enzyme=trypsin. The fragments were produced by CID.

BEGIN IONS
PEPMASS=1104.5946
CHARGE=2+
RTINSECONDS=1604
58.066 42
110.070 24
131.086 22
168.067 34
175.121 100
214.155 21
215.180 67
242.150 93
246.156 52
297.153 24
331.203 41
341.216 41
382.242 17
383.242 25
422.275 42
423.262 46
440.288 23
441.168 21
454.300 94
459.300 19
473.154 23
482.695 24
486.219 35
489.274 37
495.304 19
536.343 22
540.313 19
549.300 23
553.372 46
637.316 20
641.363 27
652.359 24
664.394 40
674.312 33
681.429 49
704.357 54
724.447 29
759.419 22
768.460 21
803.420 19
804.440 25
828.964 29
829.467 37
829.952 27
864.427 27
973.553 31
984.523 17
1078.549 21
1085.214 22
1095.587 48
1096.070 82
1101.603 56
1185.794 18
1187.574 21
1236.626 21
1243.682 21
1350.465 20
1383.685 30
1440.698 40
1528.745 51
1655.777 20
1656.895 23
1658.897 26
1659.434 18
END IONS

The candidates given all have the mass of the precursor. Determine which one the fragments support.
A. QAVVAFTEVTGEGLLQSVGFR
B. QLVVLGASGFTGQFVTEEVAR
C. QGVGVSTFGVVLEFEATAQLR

Which one? B, QLVVLGASGFTGQFVTEEVAR. A count of matched b and y ions gives 1 for A, 15 for B and 1 for C.

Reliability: 0.90
Fragment assignments: 175.121: y1 | 214.155: a2 | 242.150: b2 | 246.156: y2 | 341.216: b3 | 422.275: b4-H2O | 423.262: b4-NH3 | 440.288: b4 | 536.343: b5-NH3 | 553.372: b5 | 664.394: b7-NH3 | 681.429: b7 | 704.357: y6 | 768.460: b8 | 803.420: y7 | 1078.549: y9 | 1095.587: p-H2O++ | 1096.070: p-NH3++ | 1236.626: y11 | 1383.685: y12 | 1440.698: y13 | 1655.777: y16